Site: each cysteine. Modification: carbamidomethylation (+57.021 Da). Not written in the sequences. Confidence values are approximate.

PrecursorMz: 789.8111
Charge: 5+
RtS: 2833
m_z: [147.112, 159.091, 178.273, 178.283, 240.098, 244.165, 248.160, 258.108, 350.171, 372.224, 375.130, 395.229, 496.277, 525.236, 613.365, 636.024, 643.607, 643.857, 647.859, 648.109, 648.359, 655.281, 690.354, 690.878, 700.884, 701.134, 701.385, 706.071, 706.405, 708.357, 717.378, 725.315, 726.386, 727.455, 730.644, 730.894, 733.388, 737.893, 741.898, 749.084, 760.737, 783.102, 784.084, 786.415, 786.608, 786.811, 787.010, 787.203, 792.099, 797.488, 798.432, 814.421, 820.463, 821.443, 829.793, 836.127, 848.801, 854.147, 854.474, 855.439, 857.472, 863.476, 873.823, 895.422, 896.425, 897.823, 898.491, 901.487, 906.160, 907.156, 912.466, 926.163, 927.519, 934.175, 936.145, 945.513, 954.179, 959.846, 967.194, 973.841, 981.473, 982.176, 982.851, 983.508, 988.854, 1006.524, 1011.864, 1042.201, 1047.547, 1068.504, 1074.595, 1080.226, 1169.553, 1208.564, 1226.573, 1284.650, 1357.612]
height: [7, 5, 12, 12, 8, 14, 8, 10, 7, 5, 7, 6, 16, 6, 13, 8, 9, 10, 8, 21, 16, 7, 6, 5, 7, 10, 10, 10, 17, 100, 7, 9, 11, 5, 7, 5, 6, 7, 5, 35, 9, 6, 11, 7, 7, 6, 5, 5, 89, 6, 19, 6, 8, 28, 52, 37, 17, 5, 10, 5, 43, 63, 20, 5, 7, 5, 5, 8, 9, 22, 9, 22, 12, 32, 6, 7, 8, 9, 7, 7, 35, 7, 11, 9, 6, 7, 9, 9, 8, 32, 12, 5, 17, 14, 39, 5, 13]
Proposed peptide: FQLRCTPVPARLRPAAAPLEELTMGTSCLPDTFTK
Estimated probability: 90%
PTMs: only the fixed ones | Error: +2.0 ppm | Backbone bonds with an ion: 16 of 34 | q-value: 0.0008 | Protein match: General transcription factor 3C polypeptide 1 (GTF3C1, Q12789) | Precursor neutral mass: 3944.019 Da
Peak labels:
* 147.112 = y1
* 248.160 = y2
* 350.171 = int(TFT)
* 395.229 = y3
* 496.277 = y4
* 636.024 = b17^3+
* 706.071 = b19^3+
* 706.405 = b19^3+ isotope
* 708.357 = y6
* 749.084 = b20^3+
* 792.099 = b21^3+
* 821.443 = y7
* 829.793 = b22^3+
* 863.476 = b23^3+
* 907.156 = b24^3+
* 926.163 = b25^3+
* 959.846 = b26^3+
* 981.473 = y8
* 988.854 = b27^3+
* 1042.201 = b28^3+
* 1068.504 = y9
* 1169.553 = y10
* 1208.564 = y11-H2O
* 1226.573 = y11
* 1357.612 = y12

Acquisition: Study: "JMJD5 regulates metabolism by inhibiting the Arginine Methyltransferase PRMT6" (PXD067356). Species listed for the study: Homo sapiens and Mus musculus. The study asks how the dioxygenase JMJD5 acts on its targets and identifies arginine hydroxylation of ISY1, which then inhibits PRMT6. These runs analyse ISY1 in the presence of wild-type or catalytically dead JMJD5, in triplicate, presumably to detect the JMJD5-dependent hydroxylation. Sample conditions: genotype: JMJD5 wild type. The proteins underwent trypsin digestion. Mass spectrometer Orbitrap Fusion Lumos, fragmentation HCD.